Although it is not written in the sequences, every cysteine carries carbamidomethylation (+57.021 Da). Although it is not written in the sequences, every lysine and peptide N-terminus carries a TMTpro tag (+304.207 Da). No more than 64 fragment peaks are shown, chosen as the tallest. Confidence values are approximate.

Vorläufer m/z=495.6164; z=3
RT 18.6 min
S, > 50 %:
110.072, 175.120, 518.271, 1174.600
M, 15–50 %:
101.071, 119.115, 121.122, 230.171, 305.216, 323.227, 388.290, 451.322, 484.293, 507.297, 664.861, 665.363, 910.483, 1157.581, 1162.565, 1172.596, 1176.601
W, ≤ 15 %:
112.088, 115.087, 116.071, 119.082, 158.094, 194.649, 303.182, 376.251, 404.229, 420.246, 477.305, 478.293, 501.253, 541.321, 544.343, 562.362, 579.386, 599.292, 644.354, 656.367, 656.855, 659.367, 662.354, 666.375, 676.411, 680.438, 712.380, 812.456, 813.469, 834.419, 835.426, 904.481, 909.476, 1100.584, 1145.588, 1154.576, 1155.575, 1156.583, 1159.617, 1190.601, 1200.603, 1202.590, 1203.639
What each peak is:
| m/z | ion |
|---|---|
| 101.071 | Imm-Q |
| 112.088 | Imm-R-NH3 |
| 158.094 | y1-NH3 |
| 175.120 | y1 |
| 303.182 | y2 |
| 305.216 | whole tag |
| 404.229 | y3 |
| 420.246 | b1 |
| 484.293 | b3^2 |
| 501.253 | y4-NH3 |
| 518.271 | y4 |
| 541.321 | b4^2 |
Candidate: DKDNTQR
Probability correct: 99%
Runners-up: n/a
Mods: only the fixed ones
Mass error: +2.3 ppm
Share of listed intensity explained: 24%
Bond coverage: 5 of 6
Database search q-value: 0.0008
Source protein: Plectin (Plec, Q9QXS1)
Organism: Mus musculus
Observed mass: 1483.827 Da

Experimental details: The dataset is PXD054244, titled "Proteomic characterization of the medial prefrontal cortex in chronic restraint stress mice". Species sampled: Mus musculus. Conditions of this sample: material: medial prefrontal cortex. For digestion, trypsin was used. Acquired on Orbitrap Fusion Lumos.